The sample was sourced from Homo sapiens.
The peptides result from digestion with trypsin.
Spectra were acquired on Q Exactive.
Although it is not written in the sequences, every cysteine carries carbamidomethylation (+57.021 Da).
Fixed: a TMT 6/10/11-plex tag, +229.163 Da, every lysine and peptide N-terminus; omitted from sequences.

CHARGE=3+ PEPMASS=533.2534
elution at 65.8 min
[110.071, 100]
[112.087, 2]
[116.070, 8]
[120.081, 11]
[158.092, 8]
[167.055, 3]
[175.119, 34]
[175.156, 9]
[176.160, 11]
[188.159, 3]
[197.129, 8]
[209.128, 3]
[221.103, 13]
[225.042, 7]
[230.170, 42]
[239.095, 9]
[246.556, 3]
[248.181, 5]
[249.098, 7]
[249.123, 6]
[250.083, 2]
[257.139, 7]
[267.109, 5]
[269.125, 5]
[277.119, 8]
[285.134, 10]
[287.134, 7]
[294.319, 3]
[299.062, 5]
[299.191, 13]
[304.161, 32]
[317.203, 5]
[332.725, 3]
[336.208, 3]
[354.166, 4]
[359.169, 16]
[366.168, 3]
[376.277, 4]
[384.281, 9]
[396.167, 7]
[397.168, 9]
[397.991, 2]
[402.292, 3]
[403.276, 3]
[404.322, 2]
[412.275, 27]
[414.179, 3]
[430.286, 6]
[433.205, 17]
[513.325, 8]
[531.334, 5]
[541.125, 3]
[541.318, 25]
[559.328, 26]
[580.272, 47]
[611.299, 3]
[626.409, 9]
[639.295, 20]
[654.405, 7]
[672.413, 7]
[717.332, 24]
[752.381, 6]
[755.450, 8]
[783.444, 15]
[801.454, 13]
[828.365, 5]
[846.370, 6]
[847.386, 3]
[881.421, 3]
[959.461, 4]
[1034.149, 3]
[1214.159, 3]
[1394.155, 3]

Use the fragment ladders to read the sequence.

Precursor (3+) at m/z 533.2534: neutral mass 1596.738 Da.

y ions, from the C-terminus, starting at water plus a proton (19.018):
y1 175.119: +156.101 = R
y2 304.161: +129.042 = E
y3 433.205: +129.044 = E
y4 580.272: +147.067 = F
y5 717.332: +137.060 = H
y6 846.370: +129.038 = E
y7 959.461: +113.091 = L/I
Last y -> MH+ (whole peptide): 638.28 = an unresolved gap

Take a proton (1.007) as the start and read the b series from the N-terminus:
b1 397.168: +396.161 = S(+79.97) with the terminal +229.16
b3 639.295: +242.127 = perhaps E + L/I (order unknown)
b4 752.381: +113.086 = L/I
b5 881.421: +129.040 = E

Together the steps give S[Phospho]<242.127>LEHFEER, with each open stretch written as its mass. Read L as L or I.

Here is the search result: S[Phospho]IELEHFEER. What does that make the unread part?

Gap 242.127 -> IE (242.127)
Whole peptide: calculated 1596.739 Da, measured 1596.738.

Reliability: confident
Marked peaks: 110.071 Imm-H; 112.087 Imm-R-NH3; 120.081 Imm-F; 158.092 y1-NH3; 175.119 y1; 230.170 tag ion; 249.098 int EH-H2O; 249.123 int FE-CO; 257.139 int HF-CO; 267.109 int EH; 277.119 int FE; 285.134 int HF; 287.134 y2-NH3; 304.161 y2; 359.169 y5(2+); 396.167 int EHF-H2O; 397.168 b1; 412.275 b2-H3PO4; 414.179 int EHF; 433.205 y3; 541.318 b3-H3PO4; 580.272 y4; 611.299 a3; 639.295 b3; 654.405 b4-H3PO4; 717.332 y5; 752.381 b4; 783.444 b5-H3PO4; 828.365 y6-H2O; 846.370 y6; 881.421 b5; 959.461 y7